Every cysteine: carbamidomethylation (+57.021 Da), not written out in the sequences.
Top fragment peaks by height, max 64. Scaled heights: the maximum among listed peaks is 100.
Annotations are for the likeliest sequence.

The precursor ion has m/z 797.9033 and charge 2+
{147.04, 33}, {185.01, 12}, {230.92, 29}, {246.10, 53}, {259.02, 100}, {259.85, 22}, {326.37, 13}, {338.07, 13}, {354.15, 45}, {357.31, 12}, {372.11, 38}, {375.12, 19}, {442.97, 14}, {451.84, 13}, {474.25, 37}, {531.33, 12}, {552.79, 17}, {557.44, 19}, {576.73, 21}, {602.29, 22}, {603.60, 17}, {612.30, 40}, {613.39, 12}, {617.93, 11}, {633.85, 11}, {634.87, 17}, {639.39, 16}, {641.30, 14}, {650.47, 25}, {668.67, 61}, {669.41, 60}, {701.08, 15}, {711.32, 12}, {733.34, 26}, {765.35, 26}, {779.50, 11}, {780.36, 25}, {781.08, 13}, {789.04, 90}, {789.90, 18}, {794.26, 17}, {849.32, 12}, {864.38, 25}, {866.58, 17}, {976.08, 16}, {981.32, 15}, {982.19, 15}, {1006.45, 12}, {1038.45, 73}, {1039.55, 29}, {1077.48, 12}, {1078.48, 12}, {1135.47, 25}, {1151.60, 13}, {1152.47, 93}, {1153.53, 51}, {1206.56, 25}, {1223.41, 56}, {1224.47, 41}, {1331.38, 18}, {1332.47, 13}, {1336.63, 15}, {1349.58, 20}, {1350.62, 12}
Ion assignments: 147.04 y1, 246.10 y2, 259.02 b2, 354.15 b3-H2O, 372.11 b3, 375.12 y3, 474.25 y4, 576.73 y10 2+, 602.29 y5, 612.30 y11 2+, 668.67 y12 2+, 711.32 b7-H2O, 733.34 y13 2+, 765.35 y6, 789.04 parent-H2O 2+, 866.58 y7, 981.32 y8, 1038.45 y9, 1039.55 y9 isotope, 1135.47 y10-NH3, 1152.47 y10, 1153.53 y10 isotope, 1206.56 y11-NH3, 1223.41 y11, 1224.47 y11 isotope, 1336.63 y12, 1349.58 b12, 1350.62 b12 isotope
Proposed peptide: EELANGDTYKVEVK
Reliability: firm, 99%
Molecular formula: C69H111N17O26
Error: +2.1 ppm
Share of listed intensity explained: 64%
Bond coverage: 13 of 13
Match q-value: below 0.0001
Neutral mass: 1593.792 Da
Residues whose order the peaks leave open: none

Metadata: The biological material was derived from Filifactor alocis. Sample conditions: material: cells; medium: fastidious anaerobe agar; time: 3 days; extract: tryptic digest (PreOmics iST). Digested with trypsin. MS instrument: Orbitrap Fusion | fragmentation: HCD. Expect fragment mass errors of up to 0.5 m/z.